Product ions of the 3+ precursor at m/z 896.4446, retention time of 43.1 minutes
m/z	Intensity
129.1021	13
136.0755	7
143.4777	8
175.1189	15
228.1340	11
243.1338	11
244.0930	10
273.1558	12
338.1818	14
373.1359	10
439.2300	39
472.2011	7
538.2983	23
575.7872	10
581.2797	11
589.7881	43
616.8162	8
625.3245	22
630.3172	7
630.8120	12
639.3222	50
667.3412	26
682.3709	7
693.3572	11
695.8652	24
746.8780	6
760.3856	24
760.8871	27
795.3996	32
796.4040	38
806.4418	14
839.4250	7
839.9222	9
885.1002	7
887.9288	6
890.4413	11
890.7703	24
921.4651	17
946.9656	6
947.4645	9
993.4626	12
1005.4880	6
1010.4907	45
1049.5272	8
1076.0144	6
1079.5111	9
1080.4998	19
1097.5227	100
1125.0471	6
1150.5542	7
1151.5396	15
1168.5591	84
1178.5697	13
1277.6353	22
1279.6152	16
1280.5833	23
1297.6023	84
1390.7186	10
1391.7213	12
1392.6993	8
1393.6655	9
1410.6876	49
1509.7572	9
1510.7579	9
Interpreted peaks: immonium Y 136.0755, y1 175.1189, internal EL 243.1338, internal DQ 244.0930, b2 273.1558, y2 338.1818, internal DQE 373.1359, y3 439.2300, internal DQEV 472.2011, y4 538.2983, b9-NH3++ 581.2797, b9++ 589.7881, b10-H2O++ 630.3172, b10-NH3++ 630.8120, b10++ 639.3222, y5 667.3412, b5 693.3572, b11++ 695.8652, b12++ 760.3856, b12++ iso1 760.8871, y6 795.3996, b6 806.4418, b14++ 839.4250, b14++ iso1 839.9222, b15-NH3++ 887.9288, parent-H2O+++ 890.4413, parent-NH3+++ 890.7703, b7 921.4651, b16++ 946.9656, b16++ iso1 947.4645, y8-NH3 993.4626, y8 1010.4907, b8 1049.5272, y9-H2O 1079.5111, y9-NH3 1080.4998, y9 1097.5227, b19++ 1125.0471, y10-H2O 1150.5542, y10-NH3 1151.5396, y10 1168.5591, b9 1178.5697, b10 1277.6353, y11-NH3 1280.5833, y11 1297.6023, b11 1390.7186, b11 iso1 1391.7213, y12-NH3 1393.6655, y12 1410.6876, y13 1509.7572, y13 iso1 1510.7579
What it could be:
1. [Carbamidomethyl]-SKKYELDQEVIEASNTQEVTYR [45%]
2. SK[Carbamidomethyl]KYELDQEVIEASNTQEVTYR [25%]
3. something unlisted [30%]
The fragments leave the site open.

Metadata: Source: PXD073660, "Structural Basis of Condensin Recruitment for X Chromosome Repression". Sample: Caenorhabditis elegans. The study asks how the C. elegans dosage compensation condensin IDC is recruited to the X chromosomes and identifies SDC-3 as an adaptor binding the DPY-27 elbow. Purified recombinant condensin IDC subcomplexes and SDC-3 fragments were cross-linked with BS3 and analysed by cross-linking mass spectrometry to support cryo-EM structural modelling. Enzymatic digestion was performed using trypsin. Mass spectrometer: Orbitrap Ascend.